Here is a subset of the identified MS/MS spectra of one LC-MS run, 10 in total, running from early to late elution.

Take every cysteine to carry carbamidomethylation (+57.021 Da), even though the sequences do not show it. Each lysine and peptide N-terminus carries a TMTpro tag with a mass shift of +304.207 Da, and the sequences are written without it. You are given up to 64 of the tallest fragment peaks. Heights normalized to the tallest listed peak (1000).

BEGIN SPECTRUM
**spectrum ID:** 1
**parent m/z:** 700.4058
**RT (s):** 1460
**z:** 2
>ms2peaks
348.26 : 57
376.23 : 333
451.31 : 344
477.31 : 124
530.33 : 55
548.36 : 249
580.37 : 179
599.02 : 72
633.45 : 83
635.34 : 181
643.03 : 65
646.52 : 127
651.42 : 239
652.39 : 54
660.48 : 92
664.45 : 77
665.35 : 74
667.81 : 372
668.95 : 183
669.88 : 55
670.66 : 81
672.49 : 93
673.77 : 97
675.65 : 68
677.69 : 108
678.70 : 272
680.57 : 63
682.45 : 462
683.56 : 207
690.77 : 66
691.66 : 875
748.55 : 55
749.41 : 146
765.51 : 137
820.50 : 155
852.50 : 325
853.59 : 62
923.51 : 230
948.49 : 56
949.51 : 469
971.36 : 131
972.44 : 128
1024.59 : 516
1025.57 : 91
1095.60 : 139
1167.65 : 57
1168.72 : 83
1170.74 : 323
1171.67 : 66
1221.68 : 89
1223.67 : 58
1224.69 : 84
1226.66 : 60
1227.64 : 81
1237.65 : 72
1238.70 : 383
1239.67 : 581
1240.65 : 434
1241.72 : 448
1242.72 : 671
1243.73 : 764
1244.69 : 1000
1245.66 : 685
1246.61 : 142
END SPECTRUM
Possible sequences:
- ATASNAEK: 0.99
Theoretical neutral mass: 1398.7964 Da
Source protein: Tuberin (TSC2, P49815)
Explained peaks: a1 (348.26), b1 (376.23), y1 (451.31), b2 (477.31), b3-H2O (530.33), b3 (548.36), y2 (580.37), y3-H2O (633.45), b4 (635.34), y3 (651.42), y3+i (652.39), p-H2O(2+) (691.66), y4-NH3 (748.55), b5 (749.41), y4 (765.51), b6 (820.50), y5 (852.50), y5+i (853.59), y6 (923.51), b7 (949.51), y7 (1024.59), y7+i (1025.57)

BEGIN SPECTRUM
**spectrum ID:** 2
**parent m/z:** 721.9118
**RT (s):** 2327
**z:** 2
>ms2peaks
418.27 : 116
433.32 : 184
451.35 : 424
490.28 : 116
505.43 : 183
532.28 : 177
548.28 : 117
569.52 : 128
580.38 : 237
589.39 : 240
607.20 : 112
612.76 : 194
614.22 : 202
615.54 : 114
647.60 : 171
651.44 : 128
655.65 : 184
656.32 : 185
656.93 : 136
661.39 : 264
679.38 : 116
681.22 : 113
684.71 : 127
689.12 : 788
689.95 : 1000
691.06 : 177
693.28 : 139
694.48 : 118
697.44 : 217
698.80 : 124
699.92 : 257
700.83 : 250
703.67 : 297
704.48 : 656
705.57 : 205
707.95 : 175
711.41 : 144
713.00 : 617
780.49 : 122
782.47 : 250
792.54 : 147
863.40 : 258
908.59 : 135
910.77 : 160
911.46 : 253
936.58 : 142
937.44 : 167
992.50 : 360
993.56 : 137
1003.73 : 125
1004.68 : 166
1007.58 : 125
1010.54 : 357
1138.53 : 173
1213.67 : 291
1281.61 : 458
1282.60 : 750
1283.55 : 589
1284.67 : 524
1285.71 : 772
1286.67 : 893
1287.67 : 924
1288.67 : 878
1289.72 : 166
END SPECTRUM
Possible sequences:
- QVEAMEK: 0.98
Theoretical neutral mass: 1441.8096 Da
Source protein: Phosphatidylinositol 4,5-bisphosphate 3-kinase catalytic subunit alpha isoform (PIK3CA, P42336)
Explained peaks: b1 (433.32), y1 (451.35), b2 (532.28), y2 (580.38), b3 (661.39), y3 (711.41), p-H2O(2+) (713.00), y4 (782.47), b5 (863.40), y5 (911.46), b6 (992.50), y6 (1010.54)

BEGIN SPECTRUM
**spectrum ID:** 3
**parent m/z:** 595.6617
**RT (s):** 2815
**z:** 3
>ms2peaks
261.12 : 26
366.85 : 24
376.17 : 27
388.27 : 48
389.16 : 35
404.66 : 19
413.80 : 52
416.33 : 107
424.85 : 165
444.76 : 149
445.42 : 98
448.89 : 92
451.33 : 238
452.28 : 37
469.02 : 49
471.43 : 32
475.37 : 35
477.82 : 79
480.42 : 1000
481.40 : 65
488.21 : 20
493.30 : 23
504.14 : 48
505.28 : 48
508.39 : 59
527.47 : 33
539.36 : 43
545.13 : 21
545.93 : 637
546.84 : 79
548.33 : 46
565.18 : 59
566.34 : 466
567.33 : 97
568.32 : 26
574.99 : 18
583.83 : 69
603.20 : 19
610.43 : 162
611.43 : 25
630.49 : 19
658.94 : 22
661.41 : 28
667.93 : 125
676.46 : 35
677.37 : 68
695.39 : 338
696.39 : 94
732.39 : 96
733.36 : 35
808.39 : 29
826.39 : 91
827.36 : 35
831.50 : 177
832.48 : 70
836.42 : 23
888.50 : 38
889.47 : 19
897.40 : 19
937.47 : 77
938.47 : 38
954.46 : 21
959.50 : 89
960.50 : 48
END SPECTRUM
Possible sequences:
- STPAAVGAMEDK: 0.99
Theoretical neutral mass: 1783.9635 Da
Source protein: Testin (TES, Q9UGI8)
Explained peaks: b6(2+) (416.33), b7(2+) (444.76), y1 (451.33), y1+i (452.28), b2-H2O (475.37), y6(2+) (477.82), b8(2+) (480.42), b2 (493.30), b9(2+) (545.93), y2-H2O (548.33), y2 (566.34), y2+i (567.33), b10(2+) (610.43), b4 (661.41), b11(2+) (667.93), y3-H2O (677.37), y3 (695.39), y3+i (696.39), b5 (732.39), b5+i (733.36), y4-H2O (808.39), y4 (826.39), y4+i (827.36), b6 (831.50), b6+i (832.48), b7 (888.50), b7+i (889.47), y6-NH3 (937.47), y6-NH3+i (938.47), y6 (954.46), b8 (959.50), b8+i (960.50)

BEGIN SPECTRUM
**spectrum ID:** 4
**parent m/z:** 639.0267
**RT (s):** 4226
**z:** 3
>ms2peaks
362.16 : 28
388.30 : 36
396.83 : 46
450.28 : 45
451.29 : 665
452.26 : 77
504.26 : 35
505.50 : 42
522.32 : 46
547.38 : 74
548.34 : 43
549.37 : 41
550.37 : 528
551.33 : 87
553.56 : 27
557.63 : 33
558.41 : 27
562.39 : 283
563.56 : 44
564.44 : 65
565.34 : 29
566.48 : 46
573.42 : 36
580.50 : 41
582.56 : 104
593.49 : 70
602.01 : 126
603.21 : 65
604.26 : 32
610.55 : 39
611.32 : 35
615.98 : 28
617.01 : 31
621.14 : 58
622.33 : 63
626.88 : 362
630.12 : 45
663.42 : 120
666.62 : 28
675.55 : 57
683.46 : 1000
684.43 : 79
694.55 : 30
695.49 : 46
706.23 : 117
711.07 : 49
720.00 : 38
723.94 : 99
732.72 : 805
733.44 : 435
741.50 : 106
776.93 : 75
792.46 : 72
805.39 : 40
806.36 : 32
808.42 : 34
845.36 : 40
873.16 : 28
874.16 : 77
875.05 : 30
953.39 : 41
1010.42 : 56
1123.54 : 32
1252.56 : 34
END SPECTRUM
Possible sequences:
- EEQDFGIEIVK: 0.99
Theoretical neutral mass: 1914.0595 Da
Source protein: Protein cereblon (CRBN, Q96SW2)
Explained peaks: y1 (451.29), y1+i (452.26), y2 (550.37), y2+i (551.33), b7(2+) (562.39), b8(2+) (626.88), y3 (663.42), b9(2+) (683.46), b10-H2O(2+) (723.94), b10(2+) (732.72), y10(2+) (741.50), y4 (792.46), b5 (953.39), b6 (1010.42), b7 (1123.54), b8 (1252.56)

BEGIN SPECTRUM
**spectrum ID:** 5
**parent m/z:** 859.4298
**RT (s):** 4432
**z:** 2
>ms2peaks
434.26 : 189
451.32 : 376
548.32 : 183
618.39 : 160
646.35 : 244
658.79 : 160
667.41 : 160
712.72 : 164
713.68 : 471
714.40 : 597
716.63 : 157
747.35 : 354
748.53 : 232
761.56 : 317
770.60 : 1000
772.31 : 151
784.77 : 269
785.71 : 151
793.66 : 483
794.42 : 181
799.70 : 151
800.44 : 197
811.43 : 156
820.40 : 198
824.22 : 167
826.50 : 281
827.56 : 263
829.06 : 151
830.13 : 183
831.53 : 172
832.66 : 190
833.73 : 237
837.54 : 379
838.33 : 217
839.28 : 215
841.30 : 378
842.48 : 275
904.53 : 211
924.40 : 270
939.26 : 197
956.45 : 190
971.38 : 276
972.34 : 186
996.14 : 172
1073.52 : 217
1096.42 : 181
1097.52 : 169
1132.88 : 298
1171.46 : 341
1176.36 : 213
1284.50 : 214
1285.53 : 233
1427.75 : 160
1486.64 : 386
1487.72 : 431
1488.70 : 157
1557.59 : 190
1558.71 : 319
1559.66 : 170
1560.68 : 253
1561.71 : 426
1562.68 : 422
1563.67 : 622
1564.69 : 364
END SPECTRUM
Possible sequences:
- ELAEWYFQDGR: 0.90
Theoretical neutral mass: 1716.8432 Da
Source protein: WD repeat-containing protein 17 (WDR17, Q8IZU2)
Explained peaks: b1 (434.26), b3 (618.39), b4 (747.35), y7 (971.38), y7+i (972.34), b6 (1096.42), y9 (1171.46), y10 (1284.50), b9 (1486.64), b9+i (1487.72)

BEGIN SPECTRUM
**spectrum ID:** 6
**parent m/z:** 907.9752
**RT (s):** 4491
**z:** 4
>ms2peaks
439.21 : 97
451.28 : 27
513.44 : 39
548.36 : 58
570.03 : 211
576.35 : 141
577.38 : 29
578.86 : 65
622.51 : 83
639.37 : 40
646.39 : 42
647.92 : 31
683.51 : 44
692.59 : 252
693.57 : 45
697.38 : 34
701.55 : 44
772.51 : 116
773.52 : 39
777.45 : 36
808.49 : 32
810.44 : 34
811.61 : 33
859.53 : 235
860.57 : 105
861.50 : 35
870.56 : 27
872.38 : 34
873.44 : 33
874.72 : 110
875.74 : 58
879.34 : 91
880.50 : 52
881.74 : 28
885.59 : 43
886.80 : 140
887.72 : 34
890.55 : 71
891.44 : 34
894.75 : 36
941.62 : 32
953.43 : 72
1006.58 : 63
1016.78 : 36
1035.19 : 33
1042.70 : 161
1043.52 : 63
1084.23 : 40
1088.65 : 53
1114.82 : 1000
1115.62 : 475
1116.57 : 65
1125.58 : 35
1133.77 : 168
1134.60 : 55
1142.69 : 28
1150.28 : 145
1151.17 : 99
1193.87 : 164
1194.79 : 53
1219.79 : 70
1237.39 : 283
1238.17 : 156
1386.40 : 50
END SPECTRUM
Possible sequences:
- SALPVSPSISSAPVPVEIENLPQSPGTDQHDR: 0.90
Theoretical neutral mass: 3627.8705 Da
Source protein: Band 4.1-like protein 5 (EPB41L5, Q9HCM4)
Explained peaks: a3 (548.36), b3 (576.35), b3+i (577.38), b10(2+) (622.51), b5 (772.51), b5+i (773.52), y7-H2O (810.44), b6 (859.53), b6+i (860.57), y18(2+) (1016.78), y20(2+) (1114.82), y21(2+) (1150.28), y22(2+) (1193.87), y23(2+) or y11 (1237.39)

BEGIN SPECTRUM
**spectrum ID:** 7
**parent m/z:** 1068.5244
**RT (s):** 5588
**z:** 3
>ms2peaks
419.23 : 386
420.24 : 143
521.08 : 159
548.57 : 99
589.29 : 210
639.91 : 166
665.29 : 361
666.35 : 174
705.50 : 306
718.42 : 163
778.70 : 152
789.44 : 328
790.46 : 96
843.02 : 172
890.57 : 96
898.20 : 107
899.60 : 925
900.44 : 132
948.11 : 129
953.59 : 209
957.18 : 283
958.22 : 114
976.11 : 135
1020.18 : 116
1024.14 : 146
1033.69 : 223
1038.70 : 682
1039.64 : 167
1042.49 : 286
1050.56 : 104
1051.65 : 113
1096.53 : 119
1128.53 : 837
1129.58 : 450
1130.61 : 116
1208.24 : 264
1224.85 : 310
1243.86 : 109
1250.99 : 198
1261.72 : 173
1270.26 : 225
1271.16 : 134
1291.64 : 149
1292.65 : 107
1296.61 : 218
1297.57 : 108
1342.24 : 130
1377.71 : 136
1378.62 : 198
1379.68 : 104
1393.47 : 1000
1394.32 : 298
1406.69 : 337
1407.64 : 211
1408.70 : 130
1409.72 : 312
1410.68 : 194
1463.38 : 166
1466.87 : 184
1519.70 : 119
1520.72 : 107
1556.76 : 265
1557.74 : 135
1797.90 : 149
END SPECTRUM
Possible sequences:
- DSEM(+15.99)GQQSLLFQIDYPEIAEGIM(+15.99)PR: 0.99
Theoretical neutral mass: 3202.5487 Da
Source protein: Splicing factor 3A subunit 2 (SF3A2, Q15428)
Explained peaks: y3 (419.23), y5 (589.29), b10(2+) (705.50), y6 (718.42), y7 (789.44), y7+i (790.46), b12(2+) (843.02), b13-H2O(2+) (890.57), y15(2+) (898.20), b13(2+) (899.60), b14-H2O(2+) (948.11), b14(2+) (957.18), b15(2+) (1038.70), b7 (1096.53), y10 (1128.53), y10+i (1129.58), b18(2+) (1208.24), b19(2+) (1243.86), y11 (1291.64), y11+i (1292.65), b9 (1296.61), b9+i (1297.57), b22(2+) (1393.47), y12 (1406.69), y12+i (1407.64), b10 (1409.72), b10+i (1410.68), b23(2+) (1466.87), y13 (1519.70), y13+i (1520.72), b11 (1556.76), b11+i (1557.74), b13 (1797.90)

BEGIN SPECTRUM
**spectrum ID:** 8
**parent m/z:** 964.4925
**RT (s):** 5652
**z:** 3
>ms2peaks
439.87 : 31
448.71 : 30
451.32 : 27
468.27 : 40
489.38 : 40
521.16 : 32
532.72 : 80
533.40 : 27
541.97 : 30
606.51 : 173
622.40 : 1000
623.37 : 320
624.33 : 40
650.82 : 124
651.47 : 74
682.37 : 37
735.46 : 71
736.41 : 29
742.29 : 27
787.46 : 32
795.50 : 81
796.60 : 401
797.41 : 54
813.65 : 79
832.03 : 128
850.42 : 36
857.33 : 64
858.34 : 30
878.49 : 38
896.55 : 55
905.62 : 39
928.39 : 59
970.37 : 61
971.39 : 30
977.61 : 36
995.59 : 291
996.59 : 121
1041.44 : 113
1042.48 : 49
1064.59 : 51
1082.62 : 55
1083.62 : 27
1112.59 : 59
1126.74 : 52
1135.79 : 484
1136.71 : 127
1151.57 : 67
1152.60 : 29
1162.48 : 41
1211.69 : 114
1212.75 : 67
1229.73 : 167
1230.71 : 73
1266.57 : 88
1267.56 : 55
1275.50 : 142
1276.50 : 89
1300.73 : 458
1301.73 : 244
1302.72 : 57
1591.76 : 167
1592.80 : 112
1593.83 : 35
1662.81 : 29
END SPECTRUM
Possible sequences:
- YVDLTVSFAPDIDGDEDLPGPPVR: 0.99
Theoretical neutral mass: 2890.4561 Da
Source protein: Ubiquitin-like modifier-activating enzyme 6 (UBA6, A0AVT1)
Explained peaks: y4-NH3 (451.32), y6 (622.40), y6+i (623.37), b9(2+) (650.82), b3 (682.37), y7 (735.46), y7+i (736.41), y15-H2O(2+) (787.46), b4 (795.50), y15(2+) (796.60), b12(2+) (813.65), y16(2+) (832.03), y8 (850.42), b5-H2O (878.49), b5 (896.55), y17(2+) (905.62), b6-H2O (977.61), b6 (995.59), b6+i (996.59), b7-H2O (1064.59), b7 (1082.62), b7+i (1083.62), b18-H2O(2+) (1126.74), b18(2+) (1135.79), y11 (1151.57), y11+i (1152.60), b8-H2O (1211.69), b8 (1229.73), b8+i (1230.71), y12 (1266.57), y12+i (1267.56), b9 (1300.73), b9+i (1301.73), y15 (1591.76), y15+i (1592.80), y16 (1662.81)

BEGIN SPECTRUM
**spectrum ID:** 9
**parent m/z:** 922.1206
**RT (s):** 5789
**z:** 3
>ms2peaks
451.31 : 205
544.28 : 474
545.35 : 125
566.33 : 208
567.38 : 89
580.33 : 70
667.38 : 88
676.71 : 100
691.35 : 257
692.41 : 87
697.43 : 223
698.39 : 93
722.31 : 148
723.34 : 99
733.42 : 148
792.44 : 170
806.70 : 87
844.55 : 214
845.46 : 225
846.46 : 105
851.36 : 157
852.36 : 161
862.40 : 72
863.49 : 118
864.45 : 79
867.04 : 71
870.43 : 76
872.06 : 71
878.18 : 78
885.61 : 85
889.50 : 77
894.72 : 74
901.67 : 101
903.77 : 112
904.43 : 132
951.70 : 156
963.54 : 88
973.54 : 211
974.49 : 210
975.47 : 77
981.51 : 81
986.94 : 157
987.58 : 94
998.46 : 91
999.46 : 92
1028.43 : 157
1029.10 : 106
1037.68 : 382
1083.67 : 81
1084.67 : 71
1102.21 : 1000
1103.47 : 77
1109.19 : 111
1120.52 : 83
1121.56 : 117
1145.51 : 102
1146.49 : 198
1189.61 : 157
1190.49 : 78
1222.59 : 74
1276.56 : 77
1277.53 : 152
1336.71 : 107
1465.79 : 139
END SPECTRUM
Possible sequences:
- LELEDEGVYICEFATFPTGNR: 0.90
Theoretical neutral mass: 2763.3386 Da
Source protein: Nectin-1 (NECTIN1, Q15223)
Explained peaks: y5 (544.28), y5+i (545.35), y6 (691.35), y6+i (692.41), b10(2+) (733.42), y7 (792.44), y8-H2O (845.46), y8-H2O+i (846.46), y8 (863.49), y8+i (864.45), b12(2+) (878.18), b5 (904.43), b13(2+) (951.70), b14(2+) (986.94), b15(2+) (1037.68), b16-H2O(2+) (1102.21), y10-H2O (1121.56), b8 (1189.61), b8+i (1190.49), b10 (1465.79)

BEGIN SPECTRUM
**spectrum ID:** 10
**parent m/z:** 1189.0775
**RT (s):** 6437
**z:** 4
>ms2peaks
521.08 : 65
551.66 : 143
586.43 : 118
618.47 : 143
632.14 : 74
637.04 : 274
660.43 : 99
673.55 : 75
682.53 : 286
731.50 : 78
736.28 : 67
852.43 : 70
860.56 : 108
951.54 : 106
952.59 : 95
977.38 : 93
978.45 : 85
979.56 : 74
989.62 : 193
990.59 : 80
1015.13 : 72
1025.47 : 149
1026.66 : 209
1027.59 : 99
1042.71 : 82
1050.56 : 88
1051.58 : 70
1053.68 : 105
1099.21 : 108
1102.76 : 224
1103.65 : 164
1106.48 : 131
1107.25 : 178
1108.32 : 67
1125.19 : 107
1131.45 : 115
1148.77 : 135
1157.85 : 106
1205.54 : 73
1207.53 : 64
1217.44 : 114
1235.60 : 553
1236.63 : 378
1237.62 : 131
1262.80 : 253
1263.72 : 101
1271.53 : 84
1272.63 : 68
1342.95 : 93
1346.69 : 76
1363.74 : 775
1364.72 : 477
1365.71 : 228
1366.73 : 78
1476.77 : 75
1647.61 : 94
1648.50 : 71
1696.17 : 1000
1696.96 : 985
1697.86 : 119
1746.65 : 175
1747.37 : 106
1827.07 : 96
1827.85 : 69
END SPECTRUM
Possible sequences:
- EILAEELCTPPDPGAAFVVVECPDESFIQPICENATFQR: 0.90
Theoretical neutral mass: 4752.2722 Da
Source protein: Zinc phosphodiesterase ELAC protein 2 (ELAC2, Q9BQ52)
Explained peaks: y10(2+) (618.47), b3 (660.43), y11(2+) or b9(2+) (682.53), b4 (731.50), b5 (860.56), b6 (989.62), b6+i (990.59), y8 (1025.47), y17(2+) (1026.66), b7 (1102.76), b7+i (1103.65), y18(2+) (1106.48), b19-H2O(2+) (1148.77), b19(2+) (1157.85), b20(2+) (1207.53), y10 (1235.60), y10+i (1236.63), b8 or b21-H2O(2+) (1262.80), b22-H2O(2+) (1342.95), y11-NH3 (1346.69), y11 or b9 (1363.74), y12 (1476.77), y29(2+) (1647.61), b28(2+) or y30(2+) (1696.17), y31(2+) (1746.65), b14 (1827.07)

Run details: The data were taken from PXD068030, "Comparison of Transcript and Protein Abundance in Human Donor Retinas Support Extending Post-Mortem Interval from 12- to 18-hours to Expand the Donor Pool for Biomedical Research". Taxon: Homo sapiens. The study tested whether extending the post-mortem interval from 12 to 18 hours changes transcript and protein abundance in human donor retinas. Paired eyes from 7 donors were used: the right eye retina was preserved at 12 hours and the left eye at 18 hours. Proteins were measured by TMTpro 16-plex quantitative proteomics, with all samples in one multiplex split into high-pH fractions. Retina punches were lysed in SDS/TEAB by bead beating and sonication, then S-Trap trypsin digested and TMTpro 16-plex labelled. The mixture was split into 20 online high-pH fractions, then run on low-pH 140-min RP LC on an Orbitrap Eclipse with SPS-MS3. Experimental condition: material: retina (macular punch inferior to fovea); mixed in multiplex: post-mortem interval 12 h and 18 h, 7 donors; fraction: high pH fraction 22% acetonitrile. Digest: trypsin. Mass spectrometer: Orbitrap Eclipse. Fragmentation method: CID. MS2 resolution: low (0.5 m/z tolerance).